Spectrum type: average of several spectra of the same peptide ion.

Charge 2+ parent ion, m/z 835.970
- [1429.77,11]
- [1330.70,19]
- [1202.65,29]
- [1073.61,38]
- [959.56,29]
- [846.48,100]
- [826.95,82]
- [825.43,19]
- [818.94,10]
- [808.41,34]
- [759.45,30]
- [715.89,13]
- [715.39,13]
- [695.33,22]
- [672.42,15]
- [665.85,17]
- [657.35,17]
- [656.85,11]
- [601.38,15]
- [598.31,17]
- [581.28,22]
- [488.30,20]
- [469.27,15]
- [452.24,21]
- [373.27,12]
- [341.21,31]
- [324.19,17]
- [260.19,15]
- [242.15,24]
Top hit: QLVQENISSALDILK
Assignment confidence: 99%
Modified residues: none | Molecular formula: C73H127N19O25 | Calculated monoisotopic mass: 1669.9251 Da | Intensity explained: 99% | Bonds covered: 12 of 14 | Stretches of unproven order: Q1-L2, L14-K15
Peaks accounted for:
242.15,b(2)
260.19,y(2)
324.19,b(3)-NH3
341.21,b(3)
373.27,y(3)
452.24,b(4)-NH3
469.27,b(4)
488.30,y(4)
581.28,b(5)-NH3
598.31,b(5)
601.38,y(5)
656.85,y(12)-H2O(2+)
657.35,y(12)-NH3(2+)
665.85,y(12)(2+)
672.42,y(6)
695.33,b(6)-NH3
715.39,y(13)(2+)
715.89,y(13)(2+) 13C
759.45,y(7)
808.41,b(7)-NH3
825.43,b(7)
826.95,prec-H2O(2+)
846.48,y(8)
959.56,y(9)
1073.61,y(10)
1202.65,y(11)
1330.70,y(12)
1429.77,y(13)

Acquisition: Sample from Zea mays. Note that fragmentation was by CID.